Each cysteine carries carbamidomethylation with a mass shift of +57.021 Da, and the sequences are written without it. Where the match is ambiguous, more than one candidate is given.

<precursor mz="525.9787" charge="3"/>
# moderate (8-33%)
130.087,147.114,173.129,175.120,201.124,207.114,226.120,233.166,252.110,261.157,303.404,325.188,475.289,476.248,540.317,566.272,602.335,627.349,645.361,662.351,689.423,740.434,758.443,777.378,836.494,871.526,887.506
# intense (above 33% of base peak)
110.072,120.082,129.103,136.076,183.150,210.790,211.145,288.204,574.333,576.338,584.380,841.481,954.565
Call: SLKPGGSIFITTLNK (99%)
Modified residues: none; Elemental formula: C72H122N18O21; Theoretical neutral mass: 1574.9032 Da; Mass error: +7.0 ppm; Share of listed intensity explained: 37%; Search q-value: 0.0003; Source protein: Ubiquinone biosynthesis O-methyltransferase, mitochondrial (Coq3, Q9VIF3); Position in protein: 191-205; Protein's organism: Drosophila melanogaster; Residues the ladder does not order: S1-L2, K3-G6, T12-L13
Peak labels: F immonium = 120.082 | y1-H2O = 129.103 | y1-NH3 = 130.087 | y1 = 147.114 | a2 = 173.129 | b2 = 201.124 | y2 = 261.157 | y4 = 475.289 | b6 = 540.317 | y5 = 576.338 | b7 = 627.349 | y6 = 689.423 | b8 = 740.434 | y7 = 836.494 | b9 = 887.506

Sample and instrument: Taxonomy: Drosophila melanogaster. Protein digestion was performed with trypsin. Fragmentation technique: HCD.